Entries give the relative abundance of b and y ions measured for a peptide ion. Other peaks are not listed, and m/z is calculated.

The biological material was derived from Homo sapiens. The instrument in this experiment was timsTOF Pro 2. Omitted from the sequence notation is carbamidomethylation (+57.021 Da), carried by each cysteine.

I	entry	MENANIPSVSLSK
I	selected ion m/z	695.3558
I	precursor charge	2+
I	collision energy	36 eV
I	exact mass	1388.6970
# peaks
Peak: 261.090, Intensity: 61 b2
Peak: 347.229, Intensity: 50 y3
Peak: 375.133, Intensity: 48 b3
Peak: 434.261, Intensity: 51 y4
Peak: 560.213, Intensity: 48 b5
Peak: 620.361, Intensity: 44 y6
Peak: 673.297, Intensity: 50 b6
Peak: 717.414, Intensity: 72 y7
Peak: 830.498, Intensity: 100 y8
Peak: 944.541, Intensity: 39 y9
Peak: 956.451, Intensity: 44 b9
Peak: 1015.578, Intensity: 45 y10
Peak: 1129.621, Intensity: 33 y11

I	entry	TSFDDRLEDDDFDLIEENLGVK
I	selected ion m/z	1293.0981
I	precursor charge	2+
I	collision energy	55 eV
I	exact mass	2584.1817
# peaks
Peak: 530.330, Intensity: 64 y5
Peak: 788.415, Intensity: 44 y7
Peak: 835.394, Intensity: 79 b7
Peak: 901.499, Intensity: 42 y8
Peak: 1079.464, Intensity: 25 b9
Peak: 1129.610, Intensity: 100 y10
Peak: 1309.518, Intensity: 56 b11

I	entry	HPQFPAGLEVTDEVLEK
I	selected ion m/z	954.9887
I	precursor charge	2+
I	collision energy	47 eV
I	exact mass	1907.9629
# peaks
Peak: 363.178, Intensity: 7 b3
Peak: 510.246, Intensity: 94 b4
Peak: 607.299, Intensity: 44 b5
Peak: 617.350, Intensity: 58 y5
Peak: 732.377, Intensity: 18 y6
Peak: 735.357, Intensity: 39 b7
Peak: 833.425, Intensity: 98 y7
Peak: 848.441, Intensity: 100 b8
Peak: 932.494, Intensity: 95 y8
Peak: 1061.536, Intensity: 28 y9
Peak: 1076.552, Intensity: 52 b10
Peak: 1231.642, Intensity: 59 y11
Peak: 1399.731, Intensity: 7 y13
Peak: 1520.738, Intensity: 32 b14
Peak: 1633.822, Intensity: 25 b15